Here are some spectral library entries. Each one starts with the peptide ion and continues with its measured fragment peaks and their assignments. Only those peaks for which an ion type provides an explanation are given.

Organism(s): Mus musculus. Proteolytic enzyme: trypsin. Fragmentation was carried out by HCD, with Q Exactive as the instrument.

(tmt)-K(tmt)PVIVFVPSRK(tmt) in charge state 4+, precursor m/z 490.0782
mz:120.081 ab:174 = immonium F
mz:169.133 ab:131 = internal PV-CO
mz:197.128 ab:150 = internal PV
mz:230.170 ab:1000 = tag ion
mz:294.217 ab:215 = b1²⁺
mz:310.212 ab:89 = internal PVI
mz:350.220 ab:71 = y4-NH3²⁺
mz:376.275 ab:179 = y1
mz:392.277 ab:145 = b3²⁺
mz:448.819 ab:281 = b4²⁺
mz:481.801 ab:46 = y6²⁺
mz:498.353 ab:295 = b5²⁺
mz:531.336 ab:75 = y7²⁺
mz:571.887 ab:122 = b6²⁺
mz:587.426 ab:48 = b1
mz:587.878 ab:100 = y8²⁺
mz:602.382 ab:49 = y3-NH3
mz:685.938 ab:263 = y10²⁺
mz:699.433 ab:192 = y4-NH3
mz:716.460 ab:84 = y4
mz:962.598 ab:49 = y6
Certainty: 99%